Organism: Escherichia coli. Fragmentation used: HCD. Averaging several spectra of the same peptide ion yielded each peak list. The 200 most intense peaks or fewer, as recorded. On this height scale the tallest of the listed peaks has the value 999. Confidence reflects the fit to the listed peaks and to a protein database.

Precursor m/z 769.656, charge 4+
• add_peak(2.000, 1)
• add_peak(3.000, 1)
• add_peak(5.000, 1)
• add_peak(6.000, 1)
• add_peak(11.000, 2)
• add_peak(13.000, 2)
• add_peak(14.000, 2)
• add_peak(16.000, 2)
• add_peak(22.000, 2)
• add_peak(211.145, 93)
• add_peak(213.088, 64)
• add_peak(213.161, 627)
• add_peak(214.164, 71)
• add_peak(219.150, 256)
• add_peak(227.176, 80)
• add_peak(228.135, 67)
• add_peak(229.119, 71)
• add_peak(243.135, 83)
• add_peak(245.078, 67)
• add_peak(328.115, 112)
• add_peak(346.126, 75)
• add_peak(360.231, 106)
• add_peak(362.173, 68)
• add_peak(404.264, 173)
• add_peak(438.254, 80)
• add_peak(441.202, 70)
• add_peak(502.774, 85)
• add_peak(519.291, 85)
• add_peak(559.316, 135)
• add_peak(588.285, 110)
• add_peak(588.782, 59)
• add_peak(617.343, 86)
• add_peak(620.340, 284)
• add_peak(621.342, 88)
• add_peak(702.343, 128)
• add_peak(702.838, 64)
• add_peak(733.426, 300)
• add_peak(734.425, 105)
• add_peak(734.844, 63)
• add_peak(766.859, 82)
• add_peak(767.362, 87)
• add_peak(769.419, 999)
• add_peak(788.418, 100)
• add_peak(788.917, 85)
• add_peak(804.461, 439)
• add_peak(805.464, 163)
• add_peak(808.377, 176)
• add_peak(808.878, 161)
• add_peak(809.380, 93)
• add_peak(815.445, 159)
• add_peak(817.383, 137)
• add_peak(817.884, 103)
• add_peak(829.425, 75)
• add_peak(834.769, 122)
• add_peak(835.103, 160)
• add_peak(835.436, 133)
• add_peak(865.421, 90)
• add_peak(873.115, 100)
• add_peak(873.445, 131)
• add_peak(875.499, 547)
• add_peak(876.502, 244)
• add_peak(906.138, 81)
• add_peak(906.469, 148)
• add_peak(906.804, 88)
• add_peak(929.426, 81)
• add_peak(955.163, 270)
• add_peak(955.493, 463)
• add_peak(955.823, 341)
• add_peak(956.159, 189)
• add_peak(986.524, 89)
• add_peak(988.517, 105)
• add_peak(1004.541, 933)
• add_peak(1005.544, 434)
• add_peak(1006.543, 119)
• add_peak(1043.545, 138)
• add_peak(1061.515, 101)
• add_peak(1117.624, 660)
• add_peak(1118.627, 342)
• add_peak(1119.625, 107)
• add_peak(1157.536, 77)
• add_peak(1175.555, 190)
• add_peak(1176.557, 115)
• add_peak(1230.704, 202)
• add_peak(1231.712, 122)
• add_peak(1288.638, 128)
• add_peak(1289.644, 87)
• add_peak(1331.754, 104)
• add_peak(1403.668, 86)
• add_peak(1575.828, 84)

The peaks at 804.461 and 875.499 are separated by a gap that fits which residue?
That is a gap of 71.038, so it matches alanine (A) (residue mass 71.037).

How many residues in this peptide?
27 residues long.

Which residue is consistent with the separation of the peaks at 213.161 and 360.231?
Subtraction gives 147.070, which matches the residue mass of phenylalanine (F) (147.068).

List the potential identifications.
IVFVDVRPDTMNIDETLIEAAITDKTR - 0.99

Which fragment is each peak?
mz,ion
404.264,y3+
519.291,y4+
620.340,y5+
733.426,y6+
804.461,y7+
875.499,y8+
438.254,y8++
1004.541,y9+
502.774,y9++
1117.624,y10+
559.316,y10++
1230.704,y11+
1331.754,y12+
1575.828,y14+
788.418,y14++
834.769,y22+++
873.115,y23+++
906.138,y24+++
955.163,y25+++
213.161,b2+
360.231,b3+
986.524,y9-H2O+
213.088,int. PD
227.176,int. LI
228.135,int. NI
229.119,int. ID
243.135,int. IE
245.078,int. DE
328.115,int. DET-H2O
346.126,int. DET
362.173,int. FVD
214.164,b2+ iso1
621.342,y5+ iso1
734.425,y6+ iso1
788.917,y14++ iso1
805.464,y7+ iso1
835.103,y22+++ iso1
835.436,y22+++ iso2
873.445,y23+++ iso1
876.502,y8+ iso1
906.469,y24+++ iso1
906.804,y24+++ iso2
955.493,y25+++ iso1
955.823,y25+++ iso2
956.159,y25+++ iso3
1005.544,y9+ iso1
1006.543,y9+ iso2
1118.627,y10+ iso1
1119.625,y10+ iso2
1231.712,y11+ iso1

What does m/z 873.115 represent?
m/z 873.115 is assigned as y23+++, that is, the last 23 residues (DVRPDTMNIDETLIEAAITDKTR), charge 3+.

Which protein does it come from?
dTDP-4-amino-4,6-dideoxygalactose transaminase (wecE, P27833), residues 95 to 121.

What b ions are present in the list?
b2 and b3.

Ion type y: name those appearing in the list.
y3, y4, y5, y6, y7, y8, y9, y10, y11, y12, y14, y22, y23, y24 and y25.